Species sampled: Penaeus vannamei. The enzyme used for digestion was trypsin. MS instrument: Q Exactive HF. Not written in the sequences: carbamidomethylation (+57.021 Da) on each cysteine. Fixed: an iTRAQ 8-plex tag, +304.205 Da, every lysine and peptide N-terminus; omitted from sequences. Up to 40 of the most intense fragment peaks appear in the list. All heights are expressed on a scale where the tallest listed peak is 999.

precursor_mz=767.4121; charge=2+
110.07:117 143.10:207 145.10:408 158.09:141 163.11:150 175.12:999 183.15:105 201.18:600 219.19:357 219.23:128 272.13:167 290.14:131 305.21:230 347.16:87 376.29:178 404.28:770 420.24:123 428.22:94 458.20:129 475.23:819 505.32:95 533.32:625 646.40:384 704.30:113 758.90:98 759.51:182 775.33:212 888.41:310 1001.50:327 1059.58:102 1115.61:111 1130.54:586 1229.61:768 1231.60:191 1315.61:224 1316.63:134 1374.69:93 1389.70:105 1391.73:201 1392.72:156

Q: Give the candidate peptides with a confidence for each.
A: VEIIANDQGN(+0.98)R (very high, 98%)

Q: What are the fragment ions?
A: [(158.09, "y1-NH3"), (175.12, "y1"), (272.13, "y2-H2O"), (290.14, "y2"), (347.16, "y3"), (376.29, "a1"), (404.28, "b1"), (458.20, "y4-NH3"), (475.23, "y4"), (505.32, "a2"), (533.32, "b2"), (646.40, "b3"), (704.30, "y6"), (758.90, "precursor-NH3^2+"), (775.33, "y7"), (888.41, "y8"), (1001.50, "y9"), (1059.58, "b7"), (1130.54, "y10")]